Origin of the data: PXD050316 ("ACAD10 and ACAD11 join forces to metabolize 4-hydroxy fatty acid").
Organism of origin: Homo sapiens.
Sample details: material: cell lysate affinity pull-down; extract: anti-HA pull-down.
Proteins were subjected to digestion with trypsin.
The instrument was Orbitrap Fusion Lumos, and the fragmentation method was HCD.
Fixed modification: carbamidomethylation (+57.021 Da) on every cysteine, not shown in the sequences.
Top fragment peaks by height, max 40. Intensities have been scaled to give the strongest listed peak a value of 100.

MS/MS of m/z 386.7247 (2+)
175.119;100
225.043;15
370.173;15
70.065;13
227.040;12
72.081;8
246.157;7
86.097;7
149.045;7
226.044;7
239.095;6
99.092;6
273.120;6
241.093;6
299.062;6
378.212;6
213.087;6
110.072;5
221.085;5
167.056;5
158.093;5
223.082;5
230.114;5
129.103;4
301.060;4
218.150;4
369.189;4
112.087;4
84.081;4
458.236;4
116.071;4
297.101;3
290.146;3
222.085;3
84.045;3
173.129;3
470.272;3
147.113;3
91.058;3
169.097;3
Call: ARELGAR
Assignment confidence: 0.80
Lower-ranked matches: RAAEVAR (0.05); anything else (0.15)
More than one sequence is compatible with the scan.
Fragment annotation for the first candidate:
| m/z | ion |
|---|---|
| 175.119 | y1 |
| 246.157 | y2 |
| 86.097 | imm. L/I |
| 378.212 | precursor-NH3++ |
| 158.093 | y1-NH3 |
| 112.087 | imm. R-NH3 |
| 84.045 | imm. E-H2O |
| 470.272 | b4 |